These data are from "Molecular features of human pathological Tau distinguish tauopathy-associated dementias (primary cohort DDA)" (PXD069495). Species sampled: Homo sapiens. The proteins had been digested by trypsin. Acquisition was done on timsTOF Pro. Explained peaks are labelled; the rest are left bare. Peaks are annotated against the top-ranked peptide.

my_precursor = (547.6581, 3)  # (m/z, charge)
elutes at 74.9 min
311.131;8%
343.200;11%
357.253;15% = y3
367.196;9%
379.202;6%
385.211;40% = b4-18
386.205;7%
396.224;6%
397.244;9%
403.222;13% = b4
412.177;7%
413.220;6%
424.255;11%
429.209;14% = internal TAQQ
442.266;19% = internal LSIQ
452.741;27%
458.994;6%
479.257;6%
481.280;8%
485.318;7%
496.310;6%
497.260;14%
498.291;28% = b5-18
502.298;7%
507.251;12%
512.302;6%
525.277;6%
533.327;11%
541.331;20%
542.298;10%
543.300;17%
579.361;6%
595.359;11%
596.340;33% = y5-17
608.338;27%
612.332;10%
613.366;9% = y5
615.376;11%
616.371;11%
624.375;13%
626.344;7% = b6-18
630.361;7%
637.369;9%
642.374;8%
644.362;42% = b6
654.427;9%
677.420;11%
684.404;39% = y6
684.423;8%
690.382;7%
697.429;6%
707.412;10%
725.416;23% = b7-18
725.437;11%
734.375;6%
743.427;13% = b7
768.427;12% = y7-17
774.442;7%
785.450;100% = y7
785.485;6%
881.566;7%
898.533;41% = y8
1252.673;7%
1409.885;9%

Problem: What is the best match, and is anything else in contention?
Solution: TTLSIQVLTAQQLPK (very strong)

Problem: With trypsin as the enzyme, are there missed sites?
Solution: No, none.